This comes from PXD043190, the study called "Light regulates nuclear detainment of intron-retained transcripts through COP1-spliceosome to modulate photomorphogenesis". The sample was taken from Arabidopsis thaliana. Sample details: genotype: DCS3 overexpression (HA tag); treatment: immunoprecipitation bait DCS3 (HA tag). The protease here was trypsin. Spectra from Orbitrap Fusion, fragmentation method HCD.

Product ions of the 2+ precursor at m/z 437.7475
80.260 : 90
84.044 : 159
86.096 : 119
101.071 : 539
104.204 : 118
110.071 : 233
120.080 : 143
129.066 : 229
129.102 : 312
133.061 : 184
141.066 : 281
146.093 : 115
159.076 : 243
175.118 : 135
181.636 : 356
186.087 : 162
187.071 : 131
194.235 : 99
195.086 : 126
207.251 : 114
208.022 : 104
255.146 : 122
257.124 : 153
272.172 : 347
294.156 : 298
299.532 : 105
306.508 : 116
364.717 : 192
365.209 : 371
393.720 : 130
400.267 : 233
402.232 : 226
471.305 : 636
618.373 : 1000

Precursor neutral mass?
Subtract 1.00728 from the m/z and multiply the result by 2: 873.480 Da.

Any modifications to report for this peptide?
None.

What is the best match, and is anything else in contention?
{"AGQFAKPR": "99%"}

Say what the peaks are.
84.044 immonium Q-NH3; 101.071 a2; 120.080 immonium F; 129.066 b2; 175.118 y1; 186.087 int(GQ); 255.146 y2-NH3; 257.124 b3; 272.172 y2; 365.209 y6-NH3^2; 393.720 y7-NH3^2; 400.267 y3; 402.232 y7^2; 471.305 y4; 618.373 y5

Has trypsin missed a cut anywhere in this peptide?
None.

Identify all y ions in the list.
y1, y2, y3, y4, y5 and y7.

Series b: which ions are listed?
b2 and b3.